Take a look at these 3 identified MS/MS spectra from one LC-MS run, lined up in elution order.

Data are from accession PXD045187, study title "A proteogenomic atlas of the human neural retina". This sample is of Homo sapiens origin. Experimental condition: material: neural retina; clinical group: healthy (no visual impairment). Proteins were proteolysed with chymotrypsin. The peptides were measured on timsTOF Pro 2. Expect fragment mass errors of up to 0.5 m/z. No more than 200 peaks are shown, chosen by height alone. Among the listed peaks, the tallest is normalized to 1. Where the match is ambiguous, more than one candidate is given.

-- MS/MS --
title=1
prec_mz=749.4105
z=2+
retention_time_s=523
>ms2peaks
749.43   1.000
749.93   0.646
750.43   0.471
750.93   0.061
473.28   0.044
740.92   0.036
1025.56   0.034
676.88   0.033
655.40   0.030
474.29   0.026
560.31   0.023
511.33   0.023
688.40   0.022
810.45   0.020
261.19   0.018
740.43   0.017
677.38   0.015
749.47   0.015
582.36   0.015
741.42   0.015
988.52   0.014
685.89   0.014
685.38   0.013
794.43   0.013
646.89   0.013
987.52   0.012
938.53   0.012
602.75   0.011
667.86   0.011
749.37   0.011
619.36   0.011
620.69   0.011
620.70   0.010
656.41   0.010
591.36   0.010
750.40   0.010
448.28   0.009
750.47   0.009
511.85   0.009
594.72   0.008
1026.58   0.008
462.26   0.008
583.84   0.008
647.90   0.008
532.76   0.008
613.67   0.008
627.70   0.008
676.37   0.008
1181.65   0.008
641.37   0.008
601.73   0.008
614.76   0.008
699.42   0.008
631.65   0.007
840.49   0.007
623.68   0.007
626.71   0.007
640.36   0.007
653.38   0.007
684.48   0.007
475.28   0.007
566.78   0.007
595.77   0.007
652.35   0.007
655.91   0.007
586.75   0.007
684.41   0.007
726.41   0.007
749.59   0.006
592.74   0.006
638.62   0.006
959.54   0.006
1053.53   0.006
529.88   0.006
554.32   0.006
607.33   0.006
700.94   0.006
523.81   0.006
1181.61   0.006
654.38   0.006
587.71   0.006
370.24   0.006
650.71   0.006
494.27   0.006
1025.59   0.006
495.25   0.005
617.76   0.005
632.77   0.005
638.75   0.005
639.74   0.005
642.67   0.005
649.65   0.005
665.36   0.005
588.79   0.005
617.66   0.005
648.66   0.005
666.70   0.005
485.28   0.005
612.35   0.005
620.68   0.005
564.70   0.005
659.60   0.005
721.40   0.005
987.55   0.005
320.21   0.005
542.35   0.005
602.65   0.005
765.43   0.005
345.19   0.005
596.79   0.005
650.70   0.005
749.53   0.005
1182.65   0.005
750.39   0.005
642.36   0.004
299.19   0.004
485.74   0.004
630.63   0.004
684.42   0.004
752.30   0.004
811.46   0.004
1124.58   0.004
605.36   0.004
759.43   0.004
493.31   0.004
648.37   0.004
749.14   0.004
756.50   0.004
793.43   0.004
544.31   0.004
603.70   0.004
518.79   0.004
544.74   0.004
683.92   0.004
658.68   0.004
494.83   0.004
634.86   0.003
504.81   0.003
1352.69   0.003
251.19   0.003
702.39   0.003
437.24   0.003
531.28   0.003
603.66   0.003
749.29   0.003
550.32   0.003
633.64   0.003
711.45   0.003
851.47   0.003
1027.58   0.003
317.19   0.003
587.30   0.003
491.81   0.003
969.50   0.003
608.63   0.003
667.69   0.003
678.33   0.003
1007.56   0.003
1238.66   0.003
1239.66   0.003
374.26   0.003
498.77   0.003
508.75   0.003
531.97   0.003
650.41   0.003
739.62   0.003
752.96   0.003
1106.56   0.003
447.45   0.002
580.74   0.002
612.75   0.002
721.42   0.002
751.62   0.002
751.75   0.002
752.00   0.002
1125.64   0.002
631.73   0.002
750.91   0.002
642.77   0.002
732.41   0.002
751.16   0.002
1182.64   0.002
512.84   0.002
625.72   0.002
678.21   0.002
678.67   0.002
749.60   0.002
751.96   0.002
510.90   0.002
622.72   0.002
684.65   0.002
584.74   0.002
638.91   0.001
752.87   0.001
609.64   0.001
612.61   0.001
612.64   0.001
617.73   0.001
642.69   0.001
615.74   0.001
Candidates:
- MGKGVSKAVEHINK, 0.99
PTMs: none
Share of listed intensity explained: 9%
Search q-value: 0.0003
Protein match: Alpha-enolase (ENO1, P06733)
Residues: 58-71
Species: Homo sapiens
Annotation: 261.19 y2, 299.19 b3-H2O, 317.19 b3, 473.28 b5, 493.31 y4-H2O, 511.33 y4, 542.35 b6-H2O, 560.31 b6, 640.36 y5, 655.40 y12++, 688.40 b7, 721.40 y6-H2O, 740.43 precursor-H2O++, 759.43 b8, 793.43 y7-NH3, 810.45 y7, 811.46 y7 iso1, 840.49 b9-H2O, 938.53 y8, 969.50 b10-H2O, 987.52 b10, 1007.56 y9-H2O, 1025.56 y9, 1181.65 y11, 1182.64 y11 iso1

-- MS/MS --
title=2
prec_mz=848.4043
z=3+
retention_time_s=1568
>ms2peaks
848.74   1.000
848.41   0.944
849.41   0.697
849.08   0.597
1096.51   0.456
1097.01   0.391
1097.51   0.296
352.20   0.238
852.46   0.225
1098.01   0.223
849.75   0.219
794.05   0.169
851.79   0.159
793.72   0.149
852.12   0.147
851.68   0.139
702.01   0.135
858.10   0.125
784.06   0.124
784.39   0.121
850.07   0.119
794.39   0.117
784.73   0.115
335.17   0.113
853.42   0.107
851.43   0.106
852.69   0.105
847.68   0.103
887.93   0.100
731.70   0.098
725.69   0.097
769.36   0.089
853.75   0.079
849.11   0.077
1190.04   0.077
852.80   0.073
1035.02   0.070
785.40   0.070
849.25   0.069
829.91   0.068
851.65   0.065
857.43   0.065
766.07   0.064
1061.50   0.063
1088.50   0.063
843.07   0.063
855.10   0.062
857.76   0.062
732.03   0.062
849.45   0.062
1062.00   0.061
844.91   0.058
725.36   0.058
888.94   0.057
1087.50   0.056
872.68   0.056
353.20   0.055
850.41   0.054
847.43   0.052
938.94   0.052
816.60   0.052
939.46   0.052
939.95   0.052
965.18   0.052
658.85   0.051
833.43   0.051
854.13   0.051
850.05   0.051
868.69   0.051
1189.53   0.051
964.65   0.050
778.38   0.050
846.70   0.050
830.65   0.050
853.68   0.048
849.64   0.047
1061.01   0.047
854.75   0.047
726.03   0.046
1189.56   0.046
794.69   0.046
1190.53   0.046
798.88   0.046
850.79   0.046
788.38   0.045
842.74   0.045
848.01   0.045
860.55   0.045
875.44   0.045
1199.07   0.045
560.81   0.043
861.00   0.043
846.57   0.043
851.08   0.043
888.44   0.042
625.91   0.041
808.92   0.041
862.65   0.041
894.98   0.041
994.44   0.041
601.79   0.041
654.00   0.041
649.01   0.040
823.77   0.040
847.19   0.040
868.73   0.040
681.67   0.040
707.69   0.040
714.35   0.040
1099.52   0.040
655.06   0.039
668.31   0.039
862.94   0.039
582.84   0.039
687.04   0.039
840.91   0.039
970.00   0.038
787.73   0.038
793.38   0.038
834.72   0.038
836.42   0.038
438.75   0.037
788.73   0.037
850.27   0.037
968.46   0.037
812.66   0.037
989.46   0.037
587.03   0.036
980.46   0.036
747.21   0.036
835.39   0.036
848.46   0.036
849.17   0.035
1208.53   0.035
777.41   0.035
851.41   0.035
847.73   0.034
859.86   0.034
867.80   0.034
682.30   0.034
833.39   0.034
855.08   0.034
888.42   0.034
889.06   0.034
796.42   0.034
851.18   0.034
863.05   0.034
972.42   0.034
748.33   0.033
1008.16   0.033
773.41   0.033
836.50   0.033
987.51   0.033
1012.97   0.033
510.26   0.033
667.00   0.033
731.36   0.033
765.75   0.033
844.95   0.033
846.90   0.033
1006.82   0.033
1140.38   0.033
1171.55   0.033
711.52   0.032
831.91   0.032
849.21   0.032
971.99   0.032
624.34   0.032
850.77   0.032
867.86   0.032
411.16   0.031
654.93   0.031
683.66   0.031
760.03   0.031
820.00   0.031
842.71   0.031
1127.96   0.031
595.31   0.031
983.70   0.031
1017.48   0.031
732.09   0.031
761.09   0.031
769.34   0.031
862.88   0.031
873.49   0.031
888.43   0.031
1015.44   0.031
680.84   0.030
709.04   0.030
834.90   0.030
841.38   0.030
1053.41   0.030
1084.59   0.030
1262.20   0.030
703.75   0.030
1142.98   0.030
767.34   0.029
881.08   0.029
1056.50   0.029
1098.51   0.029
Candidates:
- KSACKEDIPSEKSEEITTGSAWF, 0.90
PTMs: none
Share of listed intensity explained: 9%
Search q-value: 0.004
Protein match: Astrocytic phosphoprotein PEA-15 (PEA15, Q15121)
Residues: 24-46
Species: Homo sapiens
Annotation: 352.20 y2, 353.20 y2 iso1, 510.26 y4, 658.85 b12++, 668.31 y6, 769.36 y7, 793.72 b22+++, 875.44 b8, 887.93 b16++, 972.42 b9, 1061.01 b20++, 1096.51 b21++, 1189.53 b22++

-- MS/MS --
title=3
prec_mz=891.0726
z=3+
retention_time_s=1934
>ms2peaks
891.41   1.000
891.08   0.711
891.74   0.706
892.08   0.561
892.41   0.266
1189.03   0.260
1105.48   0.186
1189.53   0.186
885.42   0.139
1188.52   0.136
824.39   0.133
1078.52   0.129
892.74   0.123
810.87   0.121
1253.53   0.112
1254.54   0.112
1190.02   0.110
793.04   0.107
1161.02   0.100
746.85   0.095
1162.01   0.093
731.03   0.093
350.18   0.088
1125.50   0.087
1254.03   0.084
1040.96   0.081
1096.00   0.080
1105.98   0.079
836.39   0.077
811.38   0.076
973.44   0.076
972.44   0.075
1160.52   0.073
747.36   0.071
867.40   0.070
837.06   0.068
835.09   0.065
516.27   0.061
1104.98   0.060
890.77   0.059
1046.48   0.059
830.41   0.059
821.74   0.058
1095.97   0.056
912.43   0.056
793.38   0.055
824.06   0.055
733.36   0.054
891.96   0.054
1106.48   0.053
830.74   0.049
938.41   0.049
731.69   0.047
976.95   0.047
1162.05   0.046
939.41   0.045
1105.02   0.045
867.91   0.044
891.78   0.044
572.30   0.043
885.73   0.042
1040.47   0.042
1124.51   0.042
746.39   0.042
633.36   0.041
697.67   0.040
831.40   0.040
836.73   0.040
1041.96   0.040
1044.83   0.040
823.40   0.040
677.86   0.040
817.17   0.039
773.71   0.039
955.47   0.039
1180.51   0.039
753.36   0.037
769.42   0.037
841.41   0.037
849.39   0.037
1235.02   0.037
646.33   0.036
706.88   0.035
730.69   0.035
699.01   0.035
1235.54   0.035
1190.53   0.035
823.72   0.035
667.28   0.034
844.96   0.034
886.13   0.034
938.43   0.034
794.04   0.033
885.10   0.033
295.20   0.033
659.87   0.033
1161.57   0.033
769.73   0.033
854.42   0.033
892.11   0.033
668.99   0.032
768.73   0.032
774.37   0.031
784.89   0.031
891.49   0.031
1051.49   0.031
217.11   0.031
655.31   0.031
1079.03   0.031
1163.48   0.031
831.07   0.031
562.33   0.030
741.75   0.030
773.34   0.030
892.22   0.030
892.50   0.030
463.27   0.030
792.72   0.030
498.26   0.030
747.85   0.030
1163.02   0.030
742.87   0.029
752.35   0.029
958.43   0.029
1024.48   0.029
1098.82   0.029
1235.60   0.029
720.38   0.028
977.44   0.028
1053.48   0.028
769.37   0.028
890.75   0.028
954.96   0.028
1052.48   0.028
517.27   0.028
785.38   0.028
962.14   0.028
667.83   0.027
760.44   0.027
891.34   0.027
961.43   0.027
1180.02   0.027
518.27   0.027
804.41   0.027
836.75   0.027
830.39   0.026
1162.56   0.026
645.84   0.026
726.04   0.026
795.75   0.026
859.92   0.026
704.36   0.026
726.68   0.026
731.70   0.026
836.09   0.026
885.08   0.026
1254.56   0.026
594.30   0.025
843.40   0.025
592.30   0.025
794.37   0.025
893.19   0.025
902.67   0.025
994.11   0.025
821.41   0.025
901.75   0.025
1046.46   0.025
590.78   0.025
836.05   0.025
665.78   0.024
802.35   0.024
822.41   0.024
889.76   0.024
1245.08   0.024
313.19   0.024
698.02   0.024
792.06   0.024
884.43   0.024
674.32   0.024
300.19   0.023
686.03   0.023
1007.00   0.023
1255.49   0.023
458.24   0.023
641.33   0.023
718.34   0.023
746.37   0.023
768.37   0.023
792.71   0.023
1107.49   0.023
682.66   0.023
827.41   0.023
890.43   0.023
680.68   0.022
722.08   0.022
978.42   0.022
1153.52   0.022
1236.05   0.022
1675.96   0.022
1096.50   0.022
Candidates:
- MAFIEQEANEKAEEIDAKAEEEF, 0.99
PTMs: none
Share of listed intensity explained: 13%
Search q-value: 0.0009
Annotation: 295.20 y2, 350.18 b3, 463.27 b4, 592.30 b5, 655.31 y11++, 720.38 b6, 752.35 y6, 793.04 b21+++, 810.87 b14++, 823.40 y7, 849.39 b7, 885.42 precursor-H2O+++, 938.41 y8, 1024.48 b18++, 1040.96 y18++, 1051.49 y9, 1105.48 y19++, 1124.51 b20++, 1180.51 y10, 1189.03 b21++, 1235.02 y21++, 1253.53 b22++